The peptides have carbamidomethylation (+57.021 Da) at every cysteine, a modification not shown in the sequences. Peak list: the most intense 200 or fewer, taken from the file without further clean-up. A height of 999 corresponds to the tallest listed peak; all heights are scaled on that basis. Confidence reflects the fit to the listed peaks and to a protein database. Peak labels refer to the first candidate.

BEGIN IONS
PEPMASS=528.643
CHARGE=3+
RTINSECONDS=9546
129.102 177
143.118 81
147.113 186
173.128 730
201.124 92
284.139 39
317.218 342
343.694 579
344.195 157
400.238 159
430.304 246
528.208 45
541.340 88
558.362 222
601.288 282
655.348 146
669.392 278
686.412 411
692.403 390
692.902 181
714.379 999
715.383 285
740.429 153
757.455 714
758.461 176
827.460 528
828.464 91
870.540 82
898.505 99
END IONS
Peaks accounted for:
m/z 129.102: y1-H2O
m/z 147.113: y1
m/z 173.128: a2
m/z 201.124: b2
m/z 317.218: y3
m/z 430.304: y4
m/z 541.340: y5-NH3
m/z 558.362: y5
m/z 601.288: b5
m/z 669.392: y6-NH3
m/z 686.412: y6
m/z 692.403: y12^2
m/z 692.902: y12^2 13C
m/z 714.379: b6
m/z 715.383: b6 13C
m/z 740.429: y7-NH3
m/z 757.455: y7
m/z 758.461: y7 13C
m/z 827.460: b7
m/z 828.464: b7 13C
m/z 870.540: y8
m/z 898.505: b8
Top candidate: SLDRELLAQQLGLK
Match probability: 99%
Modifications: none
Chemical formula: C69H122N20O22
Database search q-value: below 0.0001
Source protein: FixH family protein (PP_4260, Q88F39)

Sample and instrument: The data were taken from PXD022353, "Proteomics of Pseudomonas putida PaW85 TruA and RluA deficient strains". Organism: Pseudomonas putida KT2440. Conditions of this sample: strain: PaW85 (KT2440 isogenic); material: whole cells; genotype: rluA deletion; medium: M9 glucose + casamino acids; time: mid-log phase. The peptides come from proteins digested with trypsin. The spectra were recorded on LTQ Orbitrap XL.